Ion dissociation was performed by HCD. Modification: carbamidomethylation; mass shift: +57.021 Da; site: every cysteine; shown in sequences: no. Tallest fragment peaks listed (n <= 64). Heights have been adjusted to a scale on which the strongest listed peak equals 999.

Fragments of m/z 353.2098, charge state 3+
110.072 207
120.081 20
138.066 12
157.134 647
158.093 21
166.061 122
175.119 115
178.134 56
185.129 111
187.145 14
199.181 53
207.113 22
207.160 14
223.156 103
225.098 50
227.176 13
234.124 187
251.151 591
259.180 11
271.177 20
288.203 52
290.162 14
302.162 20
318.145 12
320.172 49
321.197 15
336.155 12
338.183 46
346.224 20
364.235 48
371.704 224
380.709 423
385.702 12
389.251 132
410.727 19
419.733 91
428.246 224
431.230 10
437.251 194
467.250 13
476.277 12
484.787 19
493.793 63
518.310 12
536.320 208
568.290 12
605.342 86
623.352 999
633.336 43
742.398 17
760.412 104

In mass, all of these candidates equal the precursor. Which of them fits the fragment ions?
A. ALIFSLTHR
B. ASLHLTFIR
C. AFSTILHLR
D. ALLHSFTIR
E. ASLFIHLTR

Option D, ALLHSFTIR.

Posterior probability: 0.99
Peak identities: 623.352: y5 | 157.134: a2 | 251.151: internal-LH | 380.709: y6++ | 428.246: y7-H2O++ | 371.704: y6-H2O++ | 536.320: y4 | 110.072: immonium H | 437.251: y7++ | 389.251: y3 | 175.119: y1 | 185.129: b2 | 760.412: y6 | 223.156: internal-LH-CO | 605.342: y5-H2O | 493.793: y8++ | 199.181: internal-LL-CO | 288.203: y2 | 225.098: internal-HS | 320.172: internal-LHS-H2O | 364.235: internal-LLH | 338.183: internal-LHS | 158.093: y1-NH3 | 120.081: immonium F | 271.177: y2-NH3 | 484.787: y8-H2O++ | 742.398: y6-H2O | 227.176: internal-LL | 318.145: internal-SFT-H2O | 336.155: internal-SFT | 518.310: y4-H2O